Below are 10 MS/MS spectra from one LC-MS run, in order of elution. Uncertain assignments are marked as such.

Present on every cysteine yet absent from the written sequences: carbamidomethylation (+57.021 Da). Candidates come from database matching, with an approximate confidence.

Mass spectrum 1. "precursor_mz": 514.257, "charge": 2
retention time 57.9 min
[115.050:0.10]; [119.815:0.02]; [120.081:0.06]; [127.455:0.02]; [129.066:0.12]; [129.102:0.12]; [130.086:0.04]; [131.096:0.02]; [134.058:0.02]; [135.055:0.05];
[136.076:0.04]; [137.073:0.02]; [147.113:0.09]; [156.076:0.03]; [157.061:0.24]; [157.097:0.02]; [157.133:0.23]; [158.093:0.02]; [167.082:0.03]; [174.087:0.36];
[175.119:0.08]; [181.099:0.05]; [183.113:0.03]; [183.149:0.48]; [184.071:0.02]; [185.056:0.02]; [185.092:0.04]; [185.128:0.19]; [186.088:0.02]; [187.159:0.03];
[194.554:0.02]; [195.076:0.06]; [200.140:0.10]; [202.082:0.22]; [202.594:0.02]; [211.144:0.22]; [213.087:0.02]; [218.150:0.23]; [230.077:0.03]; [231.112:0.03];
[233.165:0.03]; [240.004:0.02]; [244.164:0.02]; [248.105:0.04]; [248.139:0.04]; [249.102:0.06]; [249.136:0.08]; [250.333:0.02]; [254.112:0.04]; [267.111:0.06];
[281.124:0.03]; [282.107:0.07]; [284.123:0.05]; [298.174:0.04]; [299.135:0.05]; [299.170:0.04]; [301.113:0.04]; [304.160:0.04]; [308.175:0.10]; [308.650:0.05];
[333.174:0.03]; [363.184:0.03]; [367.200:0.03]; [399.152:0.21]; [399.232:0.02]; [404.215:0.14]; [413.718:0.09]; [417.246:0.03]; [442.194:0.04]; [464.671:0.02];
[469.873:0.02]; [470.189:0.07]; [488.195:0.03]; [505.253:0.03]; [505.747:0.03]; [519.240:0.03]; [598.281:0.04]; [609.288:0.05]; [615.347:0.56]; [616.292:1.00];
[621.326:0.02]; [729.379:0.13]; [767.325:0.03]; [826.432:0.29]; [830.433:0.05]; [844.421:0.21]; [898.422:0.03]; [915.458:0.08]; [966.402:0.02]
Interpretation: NSPLPDADAK, 99%
Modified residues: none; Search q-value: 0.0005
Ion assignments: 129.102 y(1)-H2O, 130.086 y(1)-NH3, 147.113 y(1), 174.087 a(2), 184.071 b(2)-H2O, 185.056 b(2)-NH3, 200.140 y(2)-H2O, 202.082 b(2), 218.150 y(2), 281.124 b(3)-H2O, 282.107 b(3)-NH3, 284.123 internal PDA, 298.174 internal SPL, 299.135 b(3), 308.650 y(6)++, 333.174 y(3), 399.152 internal PDAD, 404.215 y(4), 413.718 y(8)++, 470.189 internal PDADA, 505.253 prec-H2O++, 505.747 prec-NH3++, 519.240 y(5), 598.281 y(6)-H2O, 609.288 internal PLPDAD, 616.292 y(6), 729.379 y(7), 826.432 y(8)

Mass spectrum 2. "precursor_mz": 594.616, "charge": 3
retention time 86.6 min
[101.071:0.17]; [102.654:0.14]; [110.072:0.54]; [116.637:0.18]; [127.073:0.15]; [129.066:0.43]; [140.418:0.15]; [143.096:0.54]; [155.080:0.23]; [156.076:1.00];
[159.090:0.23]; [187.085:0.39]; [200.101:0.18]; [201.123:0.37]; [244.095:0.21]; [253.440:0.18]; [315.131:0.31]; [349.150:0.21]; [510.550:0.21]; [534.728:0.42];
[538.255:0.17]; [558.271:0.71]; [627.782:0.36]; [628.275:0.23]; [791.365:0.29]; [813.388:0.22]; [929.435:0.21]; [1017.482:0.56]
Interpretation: GAASELHKCLEEDGHK at M+1, 35%
Ion assignments: 101.071 a(2), 110.072 Imm-H, 129.066 b(2), 200.101 b(3), 349.150 y(6)-NH3++, 558.271 y(9)++, 791.365 y(13)++

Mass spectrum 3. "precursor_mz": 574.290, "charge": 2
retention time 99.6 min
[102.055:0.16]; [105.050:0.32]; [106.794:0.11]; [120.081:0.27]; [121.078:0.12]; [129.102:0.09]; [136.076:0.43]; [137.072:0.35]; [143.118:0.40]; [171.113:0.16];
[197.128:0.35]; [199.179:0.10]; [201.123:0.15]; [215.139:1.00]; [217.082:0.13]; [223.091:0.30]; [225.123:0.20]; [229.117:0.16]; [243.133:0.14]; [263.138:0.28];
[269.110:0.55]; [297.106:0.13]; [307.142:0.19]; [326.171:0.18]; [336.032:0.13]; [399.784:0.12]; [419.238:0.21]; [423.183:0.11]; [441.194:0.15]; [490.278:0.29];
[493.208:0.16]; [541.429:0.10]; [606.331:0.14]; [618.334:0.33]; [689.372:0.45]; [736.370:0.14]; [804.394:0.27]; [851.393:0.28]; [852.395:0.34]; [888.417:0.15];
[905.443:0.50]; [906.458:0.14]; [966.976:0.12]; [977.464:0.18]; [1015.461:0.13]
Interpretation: ELTDAQARPF, 99%
Modified residues: none; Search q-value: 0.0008
Ion assignments: 102.055 a(1), 120.081 Imm-F, 215.139 a(2), 217.082 internal TD, 225.123 b(2)-H2O, 243.133 b(2), 263.138 y(2), 326.171 b(3)-H2O, 419.238 y(3), 441.194 b(4)-H2O, 490.278 y(4), 618.334 y(5), 689.372 y(6), 804.394 y(7), 888.417 y(8)-NH3, 905.443 y(8)

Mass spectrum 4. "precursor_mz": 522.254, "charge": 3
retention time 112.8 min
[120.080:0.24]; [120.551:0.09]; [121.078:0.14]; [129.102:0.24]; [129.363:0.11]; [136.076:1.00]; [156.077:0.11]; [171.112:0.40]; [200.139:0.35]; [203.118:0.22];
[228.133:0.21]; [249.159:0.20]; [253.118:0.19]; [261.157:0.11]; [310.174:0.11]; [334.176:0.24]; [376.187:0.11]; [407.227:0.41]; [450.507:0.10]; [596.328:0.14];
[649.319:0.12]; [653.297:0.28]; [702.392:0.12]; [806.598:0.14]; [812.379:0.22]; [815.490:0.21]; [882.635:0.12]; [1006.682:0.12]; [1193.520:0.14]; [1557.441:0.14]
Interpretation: LKEDYYVMDPYK at M+1, 99%
Modified residues: none; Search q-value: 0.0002
Ion assignments: 129.102 y(1)-H2O, 136.076 Imm-Y, 253.118 y(4)-NH3++, 310.174 y(2), 407.227 y(3), 649.319 b(5), 653.297 y(5), 812.379 b(6), 1193.520 y(9)

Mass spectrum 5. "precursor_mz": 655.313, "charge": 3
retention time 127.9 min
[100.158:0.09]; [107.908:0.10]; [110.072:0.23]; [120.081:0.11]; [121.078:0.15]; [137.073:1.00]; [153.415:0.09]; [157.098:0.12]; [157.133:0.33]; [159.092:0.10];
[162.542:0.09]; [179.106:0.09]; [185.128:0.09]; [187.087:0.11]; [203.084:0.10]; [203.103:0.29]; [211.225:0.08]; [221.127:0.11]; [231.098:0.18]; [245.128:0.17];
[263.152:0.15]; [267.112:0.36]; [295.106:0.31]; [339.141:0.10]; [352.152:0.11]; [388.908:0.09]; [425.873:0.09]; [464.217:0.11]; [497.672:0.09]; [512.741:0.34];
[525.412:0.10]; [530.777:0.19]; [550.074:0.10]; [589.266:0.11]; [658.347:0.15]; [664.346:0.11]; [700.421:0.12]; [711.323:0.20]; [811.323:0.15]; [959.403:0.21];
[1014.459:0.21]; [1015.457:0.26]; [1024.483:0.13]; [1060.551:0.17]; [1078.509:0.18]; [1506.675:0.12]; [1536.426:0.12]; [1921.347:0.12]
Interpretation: ALEDLSYFPHESPAGSSR at M+1, 60%
Ion assignments: 110.072 Imm-H, 120.081 Imm-F, 157.133 a(2), 185.128 b(2), 245.128 y(2)-NH3, 464.217 y(9)++, 512.741 y(10)++, 711.323 y(13)++, 1024.483 y(10)

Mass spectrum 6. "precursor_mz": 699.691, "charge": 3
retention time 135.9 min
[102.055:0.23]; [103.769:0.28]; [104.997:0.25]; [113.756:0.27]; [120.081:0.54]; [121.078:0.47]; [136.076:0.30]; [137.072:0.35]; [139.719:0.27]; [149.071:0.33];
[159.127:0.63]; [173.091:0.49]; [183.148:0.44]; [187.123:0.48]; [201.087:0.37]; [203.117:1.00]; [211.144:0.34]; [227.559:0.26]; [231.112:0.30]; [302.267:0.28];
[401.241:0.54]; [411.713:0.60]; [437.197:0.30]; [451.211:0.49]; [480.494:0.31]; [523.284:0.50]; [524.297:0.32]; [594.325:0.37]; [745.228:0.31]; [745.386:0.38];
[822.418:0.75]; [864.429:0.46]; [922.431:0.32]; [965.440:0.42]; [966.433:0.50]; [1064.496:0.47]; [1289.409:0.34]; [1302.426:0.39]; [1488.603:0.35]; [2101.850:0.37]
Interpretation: AEAAEQHVEVPLPMYGVAGK at M+1, 85%
Modified residues: none; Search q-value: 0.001
Ion assignments: 102.055 Imm-E, 136.076 Imm-Y, 173.091 a(2), 201.087 b(2), 411.713 y(8)++, 594.325 y(6), 822.418 y(8), 965.440 b(9), 1064.496 b(10)

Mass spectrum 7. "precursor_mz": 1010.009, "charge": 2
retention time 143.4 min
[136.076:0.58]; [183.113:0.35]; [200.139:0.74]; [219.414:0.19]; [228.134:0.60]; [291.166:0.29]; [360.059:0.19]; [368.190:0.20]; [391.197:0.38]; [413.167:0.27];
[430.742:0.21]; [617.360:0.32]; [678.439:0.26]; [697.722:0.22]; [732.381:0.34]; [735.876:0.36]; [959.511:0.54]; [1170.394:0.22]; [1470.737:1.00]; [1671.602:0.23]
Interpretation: NLYSAPGEEVGGIN(+0.98)NVLGSK, 85%
Modified residues: deamidation on N14; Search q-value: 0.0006
Ion assignments: 136.076 Imm-Y, 200.139 a(2), 228.134 b(2), 291.166 y(3), 391.197 b(3), 413.167 internal PGEE, 617.360 y(6), 732.381 y(7), 735.876 y(15)++, 959.511 y(10), 1470.737 y(15)

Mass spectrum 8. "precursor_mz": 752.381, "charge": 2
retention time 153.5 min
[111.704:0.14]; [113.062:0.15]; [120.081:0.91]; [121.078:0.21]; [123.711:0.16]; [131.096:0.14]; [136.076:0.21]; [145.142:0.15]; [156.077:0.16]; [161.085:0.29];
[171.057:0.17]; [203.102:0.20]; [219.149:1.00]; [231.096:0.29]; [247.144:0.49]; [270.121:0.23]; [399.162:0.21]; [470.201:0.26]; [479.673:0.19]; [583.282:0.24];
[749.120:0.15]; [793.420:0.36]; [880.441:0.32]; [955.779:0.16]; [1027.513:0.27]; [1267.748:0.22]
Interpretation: FVTEFSPILAENH, 99%
Modified residues: none; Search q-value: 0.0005
Ion assignments: 120.081 Imm-F, 156.077 y(1), 203.102 internal TE-CO, 219.149 a(2), 231.096 internal TE, 247.144 b(2), 270.121 y(2), 399.162 y(3), 470.201 y(4), 583.282 y(5), 793.420 y(7), 880.441 y(8), 1027.513 y(9)

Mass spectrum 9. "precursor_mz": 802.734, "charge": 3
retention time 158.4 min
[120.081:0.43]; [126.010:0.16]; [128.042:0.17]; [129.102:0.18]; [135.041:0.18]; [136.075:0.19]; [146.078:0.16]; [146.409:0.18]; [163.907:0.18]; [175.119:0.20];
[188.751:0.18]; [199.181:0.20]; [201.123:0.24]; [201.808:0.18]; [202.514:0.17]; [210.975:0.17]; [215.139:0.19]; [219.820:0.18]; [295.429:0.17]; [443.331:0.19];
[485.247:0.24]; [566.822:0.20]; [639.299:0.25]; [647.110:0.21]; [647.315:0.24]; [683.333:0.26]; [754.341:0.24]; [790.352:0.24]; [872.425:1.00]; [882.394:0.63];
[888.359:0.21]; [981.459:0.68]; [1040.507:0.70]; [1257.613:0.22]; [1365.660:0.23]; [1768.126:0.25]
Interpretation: ADEGRFPVPAPSSLVQDFDTTR at M+1, 90%
Modified residues: none; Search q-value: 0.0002
Ion assignments: 120.081 Imm-F, 175.119 y(1), 201.123 internal SL, 485.247 b(9)++, 639.299 y(5), 647.315 b(13)-H2O++, 683.333 y(12)++, 754.341 y(6), 872.425 b(8), 882.394 y(7), 981.459 y(8), 1040.507 b(10), 1365.660 y(12)

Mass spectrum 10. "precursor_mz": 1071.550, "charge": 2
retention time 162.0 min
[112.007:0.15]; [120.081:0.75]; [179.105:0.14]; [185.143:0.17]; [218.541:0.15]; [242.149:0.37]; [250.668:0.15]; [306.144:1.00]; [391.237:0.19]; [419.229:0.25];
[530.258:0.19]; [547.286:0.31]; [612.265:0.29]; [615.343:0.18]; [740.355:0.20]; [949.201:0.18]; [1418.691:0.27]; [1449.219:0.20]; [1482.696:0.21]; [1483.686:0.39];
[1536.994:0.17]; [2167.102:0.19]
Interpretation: TGFIQIGTDGGLLEKPM(+15.99)YVS, 90%
Modified residues: oxidation on M17; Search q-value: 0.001
Ion assignments: 120.081 Imm-F, 242.149 internal IQ, 306.144 b(3), 419.229 b(4), 530.258 b(5)-NH3, 547.286 b(5), 612.265 y(5), 740.355 y(6), 1482.696 y(14)

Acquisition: Sample origin: Physcomitrium patens. The sample: material: protonema; treatment: low light; mixed genotypes: wild type background (plastid roGFP2 sensor line) and gr1 knockout. The proteins underwent trypsin digestion. How were the spectra acquired? On Q Exactive, using HCD.